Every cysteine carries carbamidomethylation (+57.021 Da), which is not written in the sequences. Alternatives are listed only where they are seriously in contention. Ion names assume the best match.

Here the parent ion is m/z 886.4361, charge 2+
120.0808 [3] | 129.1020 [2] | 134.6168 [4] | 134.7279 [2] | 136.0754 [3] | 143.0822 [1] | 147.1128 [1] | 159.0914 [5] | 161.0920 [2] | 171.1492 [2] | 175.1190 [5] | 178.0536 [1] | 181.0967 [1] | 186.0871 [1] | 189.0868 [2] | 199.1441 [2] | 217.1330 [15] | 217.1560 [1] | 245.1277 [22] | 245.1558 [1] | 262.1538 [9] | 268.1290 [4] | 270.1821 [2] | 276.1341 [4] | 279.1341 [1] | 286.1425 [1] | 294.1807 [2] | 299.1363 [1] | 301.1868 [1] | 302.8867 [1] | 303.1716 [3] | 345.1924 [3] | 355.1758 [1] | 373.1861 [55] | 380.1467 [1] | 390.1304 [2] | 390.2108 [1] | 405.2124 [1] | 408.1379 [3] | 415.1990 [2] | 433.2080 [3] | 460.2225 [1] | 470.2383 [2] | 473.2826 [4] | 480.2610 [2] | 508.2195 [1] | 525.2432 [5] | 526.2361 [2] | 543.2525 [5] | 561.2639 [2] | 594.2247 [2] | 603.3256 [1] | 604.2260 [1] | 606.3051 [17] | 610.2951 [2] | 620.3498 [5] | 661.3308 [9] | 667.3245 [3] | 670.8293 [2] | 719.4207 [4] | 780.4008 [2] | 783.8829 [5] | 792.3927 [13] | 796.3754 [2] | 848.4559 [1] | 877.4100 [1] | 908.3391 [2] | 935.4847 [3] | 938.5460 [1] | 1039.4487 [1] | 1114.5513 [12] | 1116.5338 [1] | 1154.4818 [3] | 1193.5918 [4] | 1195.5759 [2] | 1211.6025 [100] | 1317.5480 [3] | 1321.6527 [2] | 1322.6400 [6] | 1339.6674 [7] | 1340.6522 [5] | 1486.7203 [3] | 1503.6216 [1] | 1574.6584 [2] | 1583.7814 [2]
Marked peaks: 175.1190 is y1; 303.1716 is y2; 473.2826 is y4; 620.3498 is y5; 719.4207 is y6; 848.4559 is y7; 935.4847 is y8; 1211.6025 is y10; 606.3051 is y10^2; 1339.6674 is y11; 1486.7203 is y12; 1583.7814 is y13; 792.3927 is y13^2; 189.0868 is b2; 286.1425 is b3; 433.2080 is b4; 561.2639 is b5; 603.3256 is y5-NH3; 1193.5918 is y10-H2O; 1321.6527 is y11-H2O; 1322.6400 is y11-NH3; 661.3308 is y11-H2O^2; 783.8829 is y13-NH3^2; 268.1290 is b3-H2O; 415.1990 is b4-H2O; 543.2525 is b5-H2O; 161.0920 is a2; 405.2124 is a4; 217.1330 is internal PF-CO; 245.1277 is internal PF; 276.1341 is internal FQ; 373.1861 is internal PFQ; 380.1467 is internal YSE; 120.0808 is Imm-F; 136.0754 is Imm-Y
Possible sequences:
- STPFQP[Oxidation]YSEVFGIQR, probability 0.20
- STPFQP[Oxidation]YSEVFGLQR, probability 0.20
- another sequence or form, probability 0.60

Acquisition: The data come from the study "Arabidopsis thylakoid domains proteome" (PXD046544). Sample from Arabidopsis thaliana. Conditions of this sample: strain: Col-0; genotype: wild type; material: thylakoid grana fraction. Proteins were digested with trypsin. Peptides were fragmented with HCD and the spectra were recorded on Q Exactive.